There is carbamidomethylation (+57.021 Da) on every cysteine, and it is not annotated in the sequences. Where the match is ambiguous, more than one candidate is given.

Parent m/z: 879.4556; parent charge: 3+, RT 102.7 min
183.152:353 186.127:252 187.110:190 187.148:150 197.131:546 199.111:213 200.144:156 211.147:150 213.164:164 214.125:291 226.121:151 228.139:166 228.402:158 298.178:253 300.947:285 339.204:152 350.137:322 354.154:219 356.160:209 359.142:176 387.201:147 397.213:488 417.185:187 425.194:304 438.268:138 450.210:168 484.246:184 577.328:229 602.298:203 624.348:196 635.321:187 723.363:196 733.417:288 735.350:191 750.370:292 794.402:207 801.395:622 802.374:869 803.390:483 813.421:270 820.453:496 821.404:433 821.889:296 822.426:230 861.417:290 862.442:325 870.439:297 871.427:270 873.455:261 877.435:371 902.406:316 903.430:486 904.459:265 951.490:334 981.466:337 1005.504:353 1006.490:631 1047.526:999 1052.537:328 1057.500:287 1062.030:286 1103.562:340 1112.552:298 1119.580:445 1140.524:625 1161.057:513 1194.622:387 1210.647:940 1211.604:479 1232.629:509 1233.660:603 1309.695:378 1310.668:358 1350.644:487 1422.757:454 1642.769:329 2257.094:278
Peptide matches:
* LTTPTYGDLN(deam)HLVSATMSGVTTSLR, 0.55
Precursor neutral mass: 2635.345 Da
Matched peaks:
197.13,b2-H2O+
298.18,b3-H2O+
577.33,y5+
733.42,y7+
820.45,y8+
873.46,precursor-H2O+++
951.49,y9+
1052.54,y10+
1062.03,y20++
1103.56,y21-H2O++
1112.55,y21++
1161.06,y22++
1211.60,y23++
1309.70,y13+
1422.76,y14+

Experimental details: Sample from Homo sapiens. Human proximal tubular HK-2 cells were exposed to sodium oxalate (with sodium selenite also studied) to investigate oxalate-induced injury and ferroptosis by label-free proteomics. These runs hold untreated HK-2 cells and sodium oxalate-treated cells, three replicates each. Experimental condition: strain: HK-2; material: cells. Proteolysis: trypsin. The spectra come from Q Exactive, and fragmentation was by HCD.